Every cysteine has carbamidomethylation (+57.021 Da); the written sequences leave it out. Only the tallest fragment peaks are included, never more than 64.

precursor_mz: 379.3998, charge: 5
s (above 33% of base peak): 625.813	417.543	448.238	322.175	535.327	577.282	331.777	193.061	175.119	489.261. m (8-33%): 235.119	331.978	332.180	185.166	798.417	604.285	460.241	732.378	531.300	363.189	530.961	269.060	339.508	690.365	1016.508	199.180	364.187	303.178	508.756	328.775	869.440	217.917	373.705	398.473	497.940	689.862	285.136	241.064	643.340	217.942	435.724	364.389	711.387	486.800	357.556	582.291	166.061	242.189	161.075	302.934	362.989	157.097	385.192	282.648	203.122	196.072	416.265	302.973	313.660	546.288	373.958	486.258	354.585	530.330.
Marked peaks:
  175.119 y(1)
  303.178 y(2)
  489.261 y(3)
  604.285 y(4)
  732.378 y(5)
  869.440 y(6)
  1016.508 y(7)
  508.756 y(7)(2+)
  339.508 y(7)(3+)
  577.282 y(8)(2+)
  385.192 y(8)(3+)
  625.813 y(9)(2+)
  417.543 y(9)(3+)
  689.862 y(10)(2+)
  460.241 y(10)(3+)
  497.940 y(11)(3+)
  530.961 y(12)(3+)
  531.300 y(12)(3+) M+1
  690.365 y(10)(2+) M+1
Putative peptide: NGMVLKPHFHKDWQR
Estimated probability: 99%
Lower-ranked matches: none found
Molecular formula: C86H129N27O20S | Calculated monoisotopic mass: 1891.9628 Da | Error: -0.1 ppm | Share of listed intensity explained: 40% | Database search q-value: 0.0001 | Order taken from the database: N1-M3

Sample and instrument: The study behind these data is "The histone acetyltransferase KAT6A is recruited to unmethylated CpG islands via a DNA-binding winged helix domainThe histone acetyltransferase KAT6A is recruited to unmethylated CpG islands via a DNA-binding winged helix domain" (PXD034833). Biological source: Homo sapiens. Affinity purification–mass spectrometry to identify interaction partners of the histone acetyltransferase KAT6A. FLAG-HA-tagged wild-type KAT6A, a winged helix WH1 KQ-AA DNA-binding mutant and a FLAG-HA-GFP control were stably expressed in HEK293 cells and immunoprecipitated, in biological triplicates. Enzyme used for proteolysis: trypsin. Acquired on Q Exactive HF with HCD.